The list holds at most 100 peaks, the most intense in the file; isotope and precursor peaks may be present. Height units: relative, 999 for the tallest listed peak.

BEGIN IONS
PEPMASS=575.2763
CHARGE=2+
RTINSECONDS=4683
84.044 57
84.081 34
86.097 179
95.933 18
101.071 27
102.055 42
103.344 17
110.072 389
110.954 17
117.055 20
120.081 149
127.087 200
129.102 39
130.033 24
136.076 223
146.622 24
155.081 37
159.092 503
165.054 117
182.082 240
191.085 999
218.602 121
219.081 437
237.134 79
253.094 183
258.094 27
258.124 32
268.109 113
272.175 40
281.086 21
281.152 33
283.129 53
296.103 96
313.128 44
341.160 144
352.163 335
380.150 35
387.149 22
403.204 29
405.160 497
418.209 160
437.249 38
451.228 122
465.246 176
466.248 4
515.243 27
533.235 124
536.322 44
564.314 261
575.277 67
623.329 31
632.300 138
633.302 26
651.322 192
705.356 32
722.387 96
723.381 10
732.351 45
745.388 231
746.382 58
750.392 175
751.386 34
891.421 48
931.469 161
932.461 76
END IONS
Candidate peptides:
1. M[+15.9949]AWLVDHVY: 99%
Modified residues: oxidation on M1; Monoisotopic mass: 1148.5325 Da; Error: +4.9 ppm; Bond coverage: 7 of 8; Measured neutral mass: 1148.538 Da
Fragment ions: 182.08 = y(1), 281.15 = y(2), 418.21 = y(3), 533.24 = y(4), 632.30 = y(5), 745.39 = y(6), 931.47 = y(7), 219.08 = b(2), 405.16 = b(3), 155.08 = b(2)-CH4SO, 341.16 = b(3)-CH4SO, 387.15 = b(3)-H2O, 191.09 = a(2), 575.28 = parent^2, 237.13 = int HV, 253.09 = int DH, 258.12 = int AW, 352.16 = int VDH, 451.23 = int VDHV, 465.25 = int LVDH, 86.10 = immonium L/I, 110.07 = immonium H, 136.08 = immonium Y, 159.09 = immonium W, 466.25 = int LVDH M+1, 633.30 = y(5) M+1

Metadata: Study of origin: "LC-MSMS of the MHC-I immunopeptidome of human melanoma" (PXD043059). Organism(s): Homo sapiens. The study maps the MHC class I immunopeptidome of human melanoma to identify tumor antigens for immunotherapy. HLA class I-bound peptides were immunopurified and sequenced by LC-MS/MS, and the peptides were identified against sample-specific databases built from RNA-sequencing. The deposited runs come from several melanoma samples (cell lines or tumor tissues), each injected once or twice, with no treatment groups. Digestion enzyme: none used. The instrument was orbitrap.